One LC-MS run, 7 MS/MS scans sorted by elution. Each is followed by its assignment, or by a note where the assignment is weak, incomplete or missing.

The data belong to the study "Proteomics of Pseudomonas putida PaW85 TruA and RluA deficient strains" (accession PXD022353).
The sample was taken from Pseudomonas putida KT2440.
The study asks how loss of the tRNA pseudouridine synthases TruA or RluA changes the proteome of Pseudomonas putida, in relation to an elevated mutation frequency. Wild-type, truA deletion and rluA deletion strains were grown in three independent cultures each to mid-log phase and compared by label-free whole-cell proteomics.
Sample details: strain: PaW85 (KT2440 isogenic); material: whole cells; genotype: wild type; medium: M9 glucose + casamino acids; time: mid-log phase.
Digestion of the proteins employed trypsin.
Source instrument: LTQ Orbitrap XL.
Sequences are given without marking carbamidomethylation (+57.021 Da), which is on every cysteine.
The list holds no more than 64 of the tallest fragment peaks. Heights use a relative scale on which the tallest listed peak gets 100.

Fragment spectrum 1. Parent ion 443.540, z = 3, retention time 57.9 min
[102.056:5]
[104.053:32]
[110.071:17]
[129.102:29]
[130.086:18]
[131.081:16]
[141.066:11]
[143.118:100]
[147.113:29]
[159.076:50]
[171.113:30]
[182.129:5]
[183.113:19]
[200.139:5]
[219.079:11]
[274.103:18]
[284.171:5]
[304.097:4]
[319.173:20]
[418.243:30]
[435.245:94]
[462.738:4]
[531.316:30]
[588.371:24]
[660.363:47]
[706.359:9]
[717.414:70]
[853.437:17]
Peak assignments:
b2: 159.076
Imm-M: 104.053
y1: 147.113
y1-H2O: 129.102
b3: 274.103
y1-NH3: 130.086
y7: 853.437
Imm-H: 110.071
a2: 131.081
b2-H2O: 141.066
y6: 706.359
y2: 284.171
y8²⁺: 462.738
internal GDM: 304.097
Peptide matches: {"TGDMAFDAHVHK": "very high"}
Mods: none
Share of listed intensity explained: 35%
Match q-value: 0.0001

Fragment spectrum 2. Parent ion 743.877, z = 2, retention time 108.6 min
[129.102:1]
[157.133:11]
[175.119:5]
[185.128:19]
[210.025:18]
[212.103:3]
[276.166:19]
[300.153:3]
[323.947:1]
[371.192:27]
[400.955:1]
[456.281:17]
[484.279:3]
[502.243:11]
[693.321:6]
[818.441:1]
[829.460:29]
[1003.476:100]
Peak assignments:
y10: 1003.476
b4: 371.192
b2: 185.128
y2: 276.166
a5: 456.281
y10²⁺: 502.243
a2: 157.133
y7: 693.321
y1: 175.119
internal LEG: 300.153
b5: 484.279
internal PN: 212.103
Peptide matches: {"ALEGIPNVSSGADTR": "high"}
Mods: none
Share of listed intensity explained: 81%
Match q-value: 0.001

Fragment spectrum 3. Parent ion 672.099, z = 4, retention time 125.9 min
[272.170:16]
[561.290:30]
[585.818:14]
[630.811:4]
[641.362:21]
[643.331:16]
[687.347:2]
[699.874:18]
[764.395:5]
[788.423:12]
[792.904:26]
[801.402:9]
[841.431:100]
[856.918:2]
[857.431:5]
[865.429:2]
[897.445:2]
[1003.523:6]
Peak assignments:
y15²⁺: 841.431
y15³⁺: 561.290
y14²⁺: 792.904
b6: 641.362
y12²⁺: 699.874
y11²⁺: 643.331
y10²⁺: 585.818
b7: 788.423
b9: 1003.523
y13²⁺: 764.395
y6: 687.347
Peptide matches: {"KAIQEAFSQPGELDIDRVNAQQAR isolated at M+1": "moderate", "KAIQEAFSEPGELDIDRVNAQQAR": "very low"}
The evidence is split between these peptides.

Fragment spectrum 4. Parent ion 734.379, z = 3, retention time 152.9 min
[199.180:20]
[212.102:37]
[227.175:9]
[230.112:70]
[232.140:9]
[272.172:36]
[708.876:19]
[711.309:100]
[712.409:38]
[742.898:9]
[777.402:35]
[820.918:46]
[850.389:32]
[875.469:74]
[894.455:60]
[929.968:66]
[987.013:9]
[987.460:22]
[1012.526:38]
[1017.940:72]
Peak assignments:
y7: 875.469
b3: 230.112
y16²⁺: 929.968
y15²⁺: 894.455
y14²⁺: 820.918
y8: 1012.526
y6: 712.409
b3-H2O: 212.102
y2: 272.172
y13²⁺: 777.402
y12²⁺: 708.876
Peptide matches: {"GATLAFSHGFSIHYNQVVPR": "very high"}
Mods: none
Share of listed intensity explained: 65%
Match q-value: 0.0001

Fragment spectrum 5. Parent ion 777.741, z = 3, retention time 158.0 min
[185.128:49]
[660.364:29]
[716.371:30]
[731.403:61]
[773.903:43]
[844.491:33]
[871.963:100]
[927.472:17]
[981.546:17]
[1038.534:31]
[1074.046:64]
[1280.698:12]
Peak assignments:
y16²⁺: 871.963
y20²⁺: 1074.046
y7: 731.403
b2: 185.128
y14²⁺: 773.903
y8: 844.491
y19²⁺: 1038.534
y20³⁺: 716.371
y6: 660.364
y9: 981.546
y17-H2O²⁺: 927.472
y12: 1280.698
Peptide matches: {"AIAGFEPVHEGEIHLAGEVISR": "high"}
Mods: none
Share of listed intensity explained: 100%
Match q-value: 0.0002

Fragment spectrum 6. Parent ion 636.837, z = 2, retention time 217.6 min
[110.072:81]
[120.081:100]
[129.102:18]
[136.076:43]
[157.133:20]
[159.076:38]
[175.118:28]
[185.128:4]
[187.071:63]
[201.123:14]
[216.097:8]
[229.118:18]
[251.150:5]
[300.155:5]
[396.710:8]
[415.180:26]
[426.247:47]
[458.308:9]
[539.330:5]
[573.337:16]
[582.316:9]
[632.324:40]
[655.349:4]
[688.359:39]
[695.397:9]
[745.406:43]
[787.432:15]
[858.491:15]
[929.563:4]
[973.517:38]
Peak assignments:
b2: 187.071
y7: 745.406
y6: 632.324
y9: 973.517
a2: 159.076
b4: 415.180
y1-H2O: 129.102
y8: 858.491
b3: 300.155
Peptide matches: {"DALDLIEADLGK": "high"}
Mods: none
Share of listed intensity explained: 37%
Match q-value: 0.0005

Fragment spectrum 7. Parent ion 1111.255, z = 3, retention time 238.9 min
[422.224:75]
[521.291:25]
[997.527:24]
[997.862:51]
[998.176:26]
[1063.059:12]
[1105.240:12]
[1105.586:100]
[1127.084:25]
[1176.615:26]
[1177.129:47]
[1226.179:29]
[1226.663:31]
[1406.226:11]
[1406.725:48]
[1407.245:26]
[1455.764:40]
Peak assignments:
parent-NH3³⁺: 1105.586
y4: 422.224
b25²⁺: 1455.764
b21²⁺: 1226.179
b20²⁺: 1176.615
y5: 521.291
b19²⁺: 1127.084
b18²⁺: 1063.059
parent-H2O³⁺: 1105.240
b24²⁺: 1406.226
Peptide matches: {"LIDRPIRPLFPEGFMNEVQVVCTVVSTSK": "low"}